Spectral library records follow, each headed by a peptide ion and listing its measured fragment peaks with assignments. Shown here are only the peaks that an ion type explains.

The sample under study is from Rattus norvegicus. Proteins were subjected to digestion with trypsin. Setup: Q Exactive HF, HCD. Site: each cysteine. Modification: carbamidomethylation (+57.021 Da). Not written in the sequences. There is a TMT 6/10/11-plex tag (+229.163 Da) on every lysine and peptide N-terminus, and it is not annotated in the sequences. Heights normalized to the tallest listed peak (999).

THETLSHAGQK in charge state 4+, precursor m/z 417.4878
```text
    101.0716 = 74 = Imm-Q
    102.0554 = 185 = Imm-E
    110.0717 = 999 = Imm-H
    197.1030 = 43 = internal SH-CO
    209.1043 = 60 = internal HA
    225.0985 = 97 = internal SH
    230.1700 = 240 = cleaved tag
    234.6417 = 124 = b2++
    244.1602 = 36 = y2-NH3++
    299.1645 = 82 = b3++
    331.2182 = 118 = b1+
    340.6826 = 58 = b4-H2O++
    349.6881 = 108 = b4++
    376.2765 = 329 = y1+
    385.2301 = 96 = y5++
    428.7474 = 73 = y6++
    440.2843 = 66 = a2+
    440.7411 = 74 = b6-H2O++
    449.7471 = 44 = b6++
    450.2619 = 56 = b2-H2O+
    468.2785 = 287 = b2+
    487.3072 = 72 = y2-NH3+
    504.3357 = 94 = y2+
    535.8122 = 71 = y8++
    544.3245 = 40 = y3-NH3+
    561.3564 = 499 = y3+
    597.3197 = 41 = b3+
    615.3687 = 37 = y4-NH3+
    632.3935 = 275 = y4+
    698.3639 = 57 = b4+
    769.4507 = 42 = y5+
    880.4766 = 53 = b6-H2O+
    898.4766 = 58 = b6+
```
Confidence: confident, 99%